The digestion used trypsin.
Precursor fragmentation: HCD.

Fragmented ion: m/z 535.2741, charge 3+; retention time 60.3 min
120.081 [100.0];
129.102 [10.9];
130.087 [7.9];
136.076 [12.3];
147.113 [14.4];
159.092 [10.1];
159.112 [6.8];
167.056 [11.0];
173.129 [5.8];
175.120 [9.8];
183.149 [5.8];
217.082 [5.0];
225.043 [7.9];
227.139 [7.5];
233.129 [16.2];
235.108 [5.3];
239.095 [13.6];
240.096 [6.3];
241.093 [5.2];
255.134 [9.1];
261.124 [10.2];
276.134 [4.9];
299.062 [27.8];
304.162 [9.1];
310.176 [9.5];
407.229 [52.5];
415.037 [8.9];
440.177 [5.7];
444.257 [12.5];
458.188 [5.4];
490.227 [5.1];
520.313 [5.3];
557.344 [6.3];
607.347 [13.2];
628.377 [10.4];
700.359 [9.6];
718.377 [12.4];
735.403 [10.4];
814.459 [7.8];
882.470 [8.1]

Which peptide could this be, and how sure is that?
VSATSEFFQSLPYK
Probability correct: 0.99

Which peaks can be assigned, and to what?
Imm-F: 120.081
y1-H2O: 129.102
y1-NH3: 130.087
Imm-Y: 136.076
y1: 147.113
a2: 159.112
internal-SE: 217.082
internal-PY-CO: 233.129
internal-PY: 261.124
internal-FQ: 276.134
y2: 310.176
y3: 407.229
y4: 520.313
y5: 607.347
y6-NH3: 718.377
y6: 735.403
y7: 882.470

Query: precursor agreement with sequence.
+4.7 ppm, based on a calculated m/z of 535.2716.

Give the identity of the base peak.
The identity of the m/z 120.081 peak is Imm-F: the immonium ion of phenylalanine.

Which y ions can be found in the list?
y1, y2, y3, y4, y5, y6 and y7.

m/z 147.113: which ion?
The peak at m/z 147.113 belongs to y1, i.e. the last residue (K), charge 1+.